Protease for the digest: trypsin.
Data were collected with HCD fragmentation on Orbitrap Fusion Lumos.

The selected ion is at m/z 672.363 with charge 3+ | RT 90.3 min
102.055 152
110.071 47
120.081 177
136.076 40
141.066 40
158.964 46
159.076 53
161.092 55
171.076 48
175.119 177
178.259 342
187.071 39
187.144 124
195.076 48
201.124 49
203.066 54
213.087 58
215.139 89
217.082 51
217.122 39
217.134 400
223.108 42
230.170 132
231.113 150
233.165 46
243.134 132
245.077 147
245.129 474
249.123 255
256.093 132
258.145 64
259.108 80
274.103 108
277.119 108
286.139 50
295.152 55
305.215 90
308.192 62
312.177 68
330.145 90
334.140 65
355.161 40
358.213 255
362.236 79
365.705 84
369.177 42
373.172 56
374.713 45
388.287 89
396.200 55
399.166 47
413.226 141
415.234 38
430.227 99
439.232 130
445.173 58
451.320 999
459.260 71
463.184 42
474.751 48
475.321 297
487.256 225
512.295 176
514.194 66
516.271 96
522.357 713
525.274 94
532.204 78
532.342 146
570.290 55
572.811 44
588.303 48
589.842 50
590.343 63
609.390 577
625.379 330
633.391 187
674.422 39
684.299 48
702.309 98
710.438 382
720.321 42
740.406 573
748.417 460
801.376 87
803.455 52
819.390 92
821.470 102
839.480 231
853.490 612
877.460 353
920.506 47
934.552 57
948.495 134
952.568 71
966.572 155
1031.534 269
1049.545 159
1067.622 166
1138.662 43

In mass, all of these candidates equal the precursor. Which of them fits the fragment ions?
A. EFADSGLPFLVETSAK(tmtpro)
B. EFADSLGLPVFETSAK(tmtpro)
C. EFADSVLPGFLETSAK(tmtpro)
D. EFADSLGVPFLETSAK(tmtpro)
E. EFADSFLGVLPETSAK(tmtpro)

Candidate D.

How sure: near certain, 99%
Identified fragments: 451.32 y_1 | 522.36 y_2 | 609.39 y_3 | 710.44 y_4 | 249.12 a_2 | 358.21 int. PFL | 839.48 y_5 | 487.26 int. PFLE | 120.08 imm F | 102.06 a_1 | 256.09 int. ADS-H2O | 274.10 int. ADS | 277.12 b_2 | 821.47 y_5-H2O | 702.31 b_7-H2O | 819.39 b_8 | 305.22 cleaved tag | 330.15 b_3-H2O | 801.38 b_8-H2O | 259.11 b_2-H2O | 532.20 b_5-H2O | 952.57 y_6 | 334.14 int. FAD | 258.15 int. SLG | 590.34 y_8-H2O++ isotope | 445.17 b_4-H2O | 934.55 y_6-H2O | 373.17 int. DSLG | 589.84 y_8-H2O++ | 588.30 int. PFLET | 463.18 b_4 | 720.32 b_7